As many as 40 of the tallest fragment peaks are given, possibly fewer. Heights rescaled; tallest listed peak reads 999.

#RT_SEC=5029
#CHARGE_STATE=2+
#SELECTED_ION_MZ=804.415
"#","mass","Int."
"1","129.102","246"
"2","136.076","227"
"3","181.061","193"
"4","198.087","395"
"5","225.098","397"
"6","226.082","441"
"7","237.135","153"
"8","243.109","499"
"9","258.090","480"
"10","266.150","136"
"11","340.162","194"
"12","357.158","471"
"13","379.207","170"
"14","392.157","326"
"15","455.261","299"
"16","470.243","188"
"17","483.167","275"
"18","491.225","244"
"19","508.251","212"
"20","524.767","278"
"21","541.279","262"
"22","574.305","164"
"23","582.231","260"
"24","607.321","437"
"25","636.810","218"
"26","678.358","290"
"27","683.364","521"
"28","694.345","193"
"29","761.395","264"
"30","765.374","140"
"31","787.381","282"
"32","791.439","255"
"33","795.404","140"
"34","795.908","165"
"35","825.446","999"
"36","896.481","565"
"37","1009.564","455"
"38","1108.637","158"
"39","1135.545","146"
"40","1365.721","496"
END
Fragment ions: {"y4": 455.261, "y8": 825.446, "y9 +A": 896.481, "y10 +L": 1009.564, "y11 +V": 1108.637, "y13 +PC(cam)": 1365.721, "y13 2+": 683.364, "b2 +QN": 243.109, "b3 +P": 340.162, "b2-H2O": 225.098, "b2-NH3": 226.082, "b4-NH3": 483.167, "b5-NH3": 582.231, "b7-H2O": 765.374, "b12-H2O 2+": 636.810, "precursor-H2O 2+": 795.404, "precursor-NH3 2+": 795.908, "int. HV": 237.135, "int. PC(cam)": 258.090, "int. PC(cam)V": 357.158, "int. PC(cam)VL": 470.243, "int. PTTAH": 508.251, "int. PC(cam)VLA": 541.279, "int. PTTAHV": 607.321}
Proposed sequence: QNPC(cam)VLAPTTAHVSL
Probability: 99%
Mods: carbamidomethylation on C4; Intensity explained: 69%; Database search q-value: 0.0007; Measured neutral mass: 1606.815 Da; Residues the ladder does not order: Q1-N2, P8-A11, H12-L15

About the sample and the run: Sample from Nematostella vectensis. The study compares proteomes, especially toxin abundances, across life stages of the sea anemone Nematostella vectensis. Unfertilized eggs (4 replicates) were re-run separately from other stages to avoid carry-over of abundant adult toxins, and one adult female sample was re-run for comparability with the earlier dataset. For digestion, trypsin was used. Setup: Q Exactive, HCD.